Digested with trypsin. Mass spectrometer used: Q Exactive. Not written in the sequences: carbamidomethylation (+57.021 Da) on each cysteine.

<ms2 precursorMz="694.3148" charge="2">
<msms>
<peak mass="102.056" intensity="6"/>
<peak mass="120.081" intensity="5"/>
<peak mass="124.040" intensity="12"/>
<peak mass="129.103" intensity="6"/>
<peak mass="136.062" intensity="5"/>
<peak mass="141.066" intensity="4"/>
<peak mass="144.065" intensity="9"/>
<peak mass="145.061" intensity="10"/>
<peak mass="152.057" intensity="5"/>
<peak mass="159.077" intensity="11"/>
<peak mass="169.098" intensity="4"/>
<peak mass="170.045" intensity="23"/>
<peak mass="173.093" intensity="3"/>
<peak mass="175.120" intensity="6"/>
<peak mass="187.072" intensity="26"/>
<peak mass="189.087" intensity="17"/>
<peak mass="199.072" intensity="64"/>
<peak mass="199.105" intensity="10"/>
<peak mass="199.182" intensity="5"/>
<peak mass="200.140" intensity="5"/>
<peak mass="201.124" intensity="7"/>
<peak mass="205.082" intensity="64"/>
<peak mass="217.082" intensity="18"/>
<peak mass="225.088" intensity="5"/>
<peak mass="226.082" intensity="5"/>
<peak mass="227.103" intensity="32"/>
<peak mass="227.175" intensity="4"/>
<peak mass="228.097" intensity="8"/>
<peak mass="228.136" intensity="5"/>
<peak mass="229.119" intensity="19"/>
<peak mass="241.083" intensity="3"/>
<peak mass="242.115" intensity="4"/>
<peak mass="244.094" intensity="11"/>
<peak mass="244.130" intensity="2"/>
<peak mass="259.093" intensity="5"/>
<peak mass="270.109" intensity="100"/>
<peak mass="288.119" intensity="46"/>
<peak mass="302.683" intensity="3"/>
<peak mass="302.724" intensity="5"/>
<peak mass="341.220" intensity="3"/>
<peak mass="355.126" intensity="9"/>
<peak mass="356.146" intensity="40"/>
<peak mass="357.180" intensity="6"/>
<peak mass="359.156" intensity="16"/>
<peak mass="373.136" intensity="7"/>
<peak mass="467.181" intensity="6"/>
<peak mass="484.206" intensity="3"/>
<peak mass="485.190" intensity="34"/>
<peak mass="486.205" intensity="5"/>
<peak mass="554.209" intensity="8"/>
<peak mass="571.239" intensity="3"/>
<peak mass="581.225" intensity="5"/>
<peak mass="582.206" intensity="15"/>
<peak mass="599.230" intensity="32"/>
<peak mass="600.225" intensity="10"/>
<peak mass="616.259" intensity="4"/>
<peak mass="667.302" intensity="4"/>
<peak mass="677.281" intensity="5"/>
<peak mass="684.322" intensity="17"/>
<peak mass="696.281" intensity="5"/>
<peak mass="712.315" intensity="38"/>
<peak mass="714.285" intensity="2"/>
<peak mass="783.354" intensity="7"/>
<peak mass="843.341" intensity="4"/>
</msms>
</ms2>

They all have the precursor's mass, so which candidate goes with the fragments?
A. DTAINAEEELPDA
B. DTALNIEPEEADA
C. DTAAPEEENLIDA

(C)
Count the b and y ions that match: 3 for A, 3 for B and 5 for C.

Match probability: 99%
Fragment ions:
mz,ion
102.056,immonium E
169.098,internal AP
173.093,internal TA
187.072,y2-H2O
189.087,a2
199.072,b2-H2O
199.182,internal LI-CO
200.140,internal NL-CO
201.124,internal ID-CO
205.082,y2
217.082,b2
226.082,internal EN-H2O
227.103,internal PE
227.175,internal LI
228.136,internal NL
229.119,internal ID
241.083,internal EE-H2O
244.094,internal EN
244.130,internal TAA
259.093,internal EE
270.109,b3-H2O
288.119,b3
341.220,internal NLI
355.126,internal EEN-H2O
356.146,internal PEE
357.180,internal ENL
359.156,b4
373.136,internal EEN
485.190,internal PEEE
599.230,internal PEEEN
696.281,b7-H2O
712.315,internal PEEENL
843.341,b8